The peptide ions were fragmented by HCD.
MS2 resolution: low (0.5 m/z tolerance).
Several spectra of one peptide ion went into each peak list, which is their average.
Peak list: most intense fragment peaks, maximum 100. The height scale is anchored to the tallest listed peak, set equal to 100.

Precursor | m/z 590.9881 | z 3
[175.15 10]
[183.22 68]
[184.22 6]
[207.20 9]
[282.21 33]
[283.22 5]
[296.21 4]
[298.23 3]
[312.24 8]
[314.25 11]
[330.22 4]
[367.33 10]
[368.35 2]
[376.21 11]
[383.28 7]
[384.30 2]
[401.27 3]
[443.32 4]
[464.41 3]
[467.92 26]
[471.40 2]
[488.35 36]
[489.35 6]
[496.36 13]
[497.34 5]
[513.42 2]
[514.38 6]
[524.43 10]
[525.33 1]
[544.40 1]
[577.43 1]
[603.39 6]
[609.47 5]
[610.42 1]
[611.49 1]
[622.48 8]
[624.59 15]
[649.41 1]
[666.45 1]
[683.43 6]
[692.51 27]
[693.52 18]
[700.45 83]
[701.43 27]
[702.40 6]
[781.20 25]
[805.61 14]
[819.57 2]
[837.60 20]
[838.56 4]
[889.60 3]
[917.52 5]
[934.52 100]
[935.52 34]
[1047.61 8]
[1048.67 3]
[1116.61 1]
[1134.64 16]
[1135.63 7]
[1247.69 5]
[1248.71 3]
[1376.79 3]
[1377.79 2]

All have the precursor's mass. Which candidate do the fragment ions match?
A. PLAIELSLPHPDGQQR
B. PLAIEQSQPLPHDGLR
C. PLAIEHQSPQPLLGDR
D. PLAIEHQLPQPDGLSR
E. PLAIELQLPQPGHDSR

(A)
For the b and y ions, the match counts are 15 for A, 8 for B, 8 for C, 8 for D and 10 for E.

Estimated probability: 99%
Assigned peaks: y(1) 175.15, y(4) 488.35, y(5) 603.39, y(6) 700.45, y(8) 934.52, y(8)^3 312.24, y(9) 1047.61, y(10) 1134.64, y(11) 1247.69, y(11)^2 624.59, y(12) 1376.79, y(14)^2 781.20, b(3) 282.21, b(5) 524.43, y(6)-NH3 683.43, y(8)-NH3 917.52, a(2) 183.22, a(4) 367.33, a(5) 496.36, a(6) 609.47, y(8)^2 or b(9)^2 467.92, b(8) or y(15)^2 837.60, y(4) isotope 489.35, b(5) isotope 525.33, y(6) isotope 701.43, y(8) isotope 935.52, y(9) isotope 1048.67, y(10) isotope 1135.63, y(11) isotope 1248.71, y(12) isotope 1377.79